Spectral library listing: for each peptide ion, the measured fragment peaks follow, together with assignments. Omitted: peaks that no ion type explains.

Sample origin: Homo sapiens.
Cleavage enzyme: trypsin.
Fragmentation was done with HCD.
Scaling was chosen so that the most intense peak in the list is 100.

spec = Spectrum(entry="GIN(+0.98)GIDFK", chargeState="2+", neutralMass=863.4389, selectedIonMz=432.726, ms2=[(120.081, 3, "immonium F"), (129.102, 9, "y1-18"), (130.086, 3, "y1-17"), (143.118, 100, "a2"), (145.061, 2, "internal N(+0.98)G-28"), (147.113, 7, "y1"), (171.113, 10, "b2"), (173.056, 1, "internal N(+0.98)G"), (229.118, 2, "internal IN(+0.98)"), (235.107, 3, "internal DF-28"), (258.144, 3, "a3"), (263.103, 1, "internal DF"), (268.129, 2, "b3-18"), (276.171, 5, "y2-18"), (286.139, 5, "b3"), (294.181, 36, "y2"), (391.197, 1, "y3-18"), (401.166, 9, "internal N(+0.98)GID"), (409.208, 11, "y3"), (522.293, 2, "y4"), (579.313, 15, "y5"), (676.329, 5, "y6-18"), (677.317, 7, "y6-17"), (694.340, 36, "y6")])
Confidence: 0.99